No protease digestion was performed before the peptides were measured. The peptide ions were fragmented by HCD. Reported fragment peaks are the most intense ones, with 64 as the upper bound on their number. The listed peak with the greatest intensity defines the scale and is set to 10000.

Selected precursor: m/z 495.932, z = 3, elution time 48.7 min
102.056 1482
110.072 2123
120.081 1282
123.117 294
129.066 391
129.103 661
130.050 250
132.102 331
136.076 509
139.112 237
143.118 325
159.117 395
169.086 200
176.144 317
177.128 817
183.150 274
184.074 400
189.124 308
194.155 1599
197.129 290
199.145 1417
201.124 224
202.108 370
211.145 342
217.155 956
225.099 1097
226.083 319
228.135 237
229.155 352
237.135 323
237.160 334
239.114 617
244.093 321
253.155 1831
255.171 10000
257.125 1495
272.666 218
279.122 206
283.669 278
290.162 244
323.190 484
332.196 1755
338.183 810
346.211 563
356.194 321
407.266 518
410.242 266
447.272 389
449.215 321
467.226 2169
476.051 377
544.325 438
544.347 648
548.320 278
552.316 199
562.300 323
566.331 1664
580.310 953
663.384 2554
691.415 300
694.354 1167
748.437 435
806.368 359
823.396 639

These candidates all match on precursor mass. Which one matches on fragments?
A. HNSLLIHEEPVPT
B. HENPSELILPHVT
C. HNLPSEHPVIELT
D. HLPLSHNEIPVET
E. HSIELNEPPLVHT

E fits best.

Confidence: near certain, 99%
Labelled peaks:
m/z 257.125: y2
m/z 129.066: y2++
m/z 356.194: y3
m/z 566.331: y5
m/z 283.669: y5++
m/z 663.384: y6
m/z 332.196: y6++
m/z 225.099: b2
m/z 338.183: b3
m/z 467.226: b4
m/z 580.310: b5
m/z 694.354: b6
m/z 823.396: b7
m/z 102.056: y1-H2O
m/z 239.114: y2-H2O
m/z 548.320: y5-H2O
m/z 323.190: y6-H2O++
m/z 449.215: b4-H2O
m/z 562.300: b5-H2O
m/z 806.368: b7-NH3
m/z 552.316: a5
m/z 183.150: int(PL-CO)
m/z 201.124: int(SI)
m/z 211.145: int(PL)
m/z 226.083: int(NE-H2O)
m/z 228.135: int(LN)
m/z 237.135: int(VH)
m/z 244.093: int(NE)
m/z 407.266: int(PPLV)
m/z 447.272: int(PLVH)
m/z 544.325: int(PPLVH)
m/z 110.072: H immonium